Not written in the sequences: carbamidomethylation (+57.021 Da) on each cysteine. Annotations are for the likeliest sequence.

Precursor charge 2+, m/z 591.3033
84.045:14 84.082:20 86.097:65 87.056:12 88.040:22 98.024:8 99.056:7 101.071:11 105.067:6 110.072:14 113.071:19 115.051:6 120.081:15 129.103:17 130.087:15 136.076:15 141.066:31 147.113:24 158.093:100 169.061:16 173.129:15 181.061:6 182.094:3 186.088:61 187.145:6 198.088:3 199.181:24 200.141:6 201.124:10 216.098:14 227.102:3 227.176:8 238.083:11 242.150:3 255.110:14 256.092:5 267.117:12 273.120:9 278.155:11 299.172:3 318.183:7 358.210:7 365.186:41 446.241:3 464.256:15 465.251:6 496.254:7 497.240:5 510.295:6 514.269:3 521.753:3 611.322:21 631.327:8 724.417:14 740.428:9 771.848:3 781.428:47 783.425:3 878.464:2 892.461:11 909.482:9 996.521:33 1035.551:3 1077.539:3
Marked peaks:
| m/z | ion |
|---|---|
| 147.113 | y1 +K |
| 278.155 | y2 +M |
| 365.186 | y3 +S |
| 464.256 | y4 +V |
| 611.322 | y5 +F |
| 781.428 | y7 +GL |
| 909.482 | y8 +Q |
| 996.521 | y9 +S |
| 186.088 | b2 +NA |
| 273.120 | b3 +S |
| 129.103 | y1-18 |
| 130.087 | y1-17 |
| 446.241 | y4-18 |
| 892.461 | y8-17 |
| 169.061 | b2-17 |
| 255.110 | b3-18 |
| 256.092 | b3-17 |
| 87.056 | a1 |
| 158.093 | a2 |
| 198.088 | int SQ-18 |
| 216.098 | int SQ |
| 299.172 | int QGL |
| 318.183 | int GLF |
| 84.045 | Q-17 immonium |
| 84.082 | K-17 immonium |
| 86.097 | L/I immonium |
| 101.071 | Q immonium |
| 120.081 | F immonium |
Ranking:
#1 NASQGLFVSMK, probability 99%
Monoisotopic mass: 1180.5910 Da | Share of listed intensity explained: 66% | Bond coverage: 8 of 10 | Stretches of unproven order: N1-A2, G5-L6

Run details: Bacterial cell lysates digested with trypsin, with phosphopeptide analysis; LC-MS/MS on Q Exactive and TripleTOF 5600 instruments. Recorded for this sample: organism: Helicobacter pylori. Protein cleavage by trypsin.